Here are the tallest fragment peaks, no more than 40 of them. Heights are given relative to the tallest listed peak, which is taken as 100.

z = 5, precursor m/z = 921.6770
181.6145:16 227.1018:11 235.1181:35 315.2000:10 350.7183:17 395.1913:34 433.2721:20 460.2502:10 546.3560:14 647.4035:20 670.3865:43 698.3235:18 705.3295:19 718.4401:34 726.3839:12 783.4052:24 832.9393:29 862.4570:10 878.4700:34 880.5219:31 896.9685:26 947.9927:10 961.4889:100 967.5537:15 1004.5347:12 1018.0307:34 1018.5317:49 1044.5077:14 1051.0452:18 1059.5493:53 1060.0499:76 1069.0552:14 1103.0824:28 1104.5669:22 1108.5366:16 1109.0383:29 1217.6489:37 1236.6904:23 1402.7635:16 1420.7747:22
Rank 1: [TMTpro]-QLTAC[Carbamidomethyl]PELPHNVQEILGLAPPAEPHS[Phospho]PSPTASPLPLSPTR, 65%; or [TMTpro]-QLTAC[Carbamidomethyl]PELPHNVQEILGLAPPAEPHSPS[Phospho]PTASPLPLSPTR, 35%
Protein's organism: Homo sapiens
Neutral mass: 4603.349 Da
Peak assignments, assuming the first: b14^2 (961.4889), y21-H3PO4^2 M+1 (1060.0499), y21-H3PO4^2 (1059.5493), b15^2 M+1 (1018.5317), y6 (670.3865), b8 (1217.6489), PH internal (235.1181), b15^2 (1018.0307), PPAE internal (395.1913), b5 (878.4700), b4 (718.4401), y8 (880.5219), y21^2 M+1 (1109.0383), b12^2 (832.9393), b17^2 (1103.0824), b13^2 (896.9685), b11^2 (783.4052), y12 (1236.6904), y14 (1420.7747), b7 (1104.5669), b1 (433.2721), b3 (647.4035), PHNVQE internal (705.3295), y14-H2O (1402.7635), y21^2 (1108.5366), y9 (967.5537), b2 (546.3560), b10^2 (726.3839), PE internal (227.1018), y4 (460.2502), y17-H3PO4^2 (862.4570)

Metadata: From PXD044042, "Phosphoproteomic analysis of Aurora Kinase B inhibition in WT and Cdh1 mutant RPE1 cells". organism=Homo sapiens. For digestion, trypsin was used. MS2 spectra: HCD, acquired on Orbitrap Eclipse.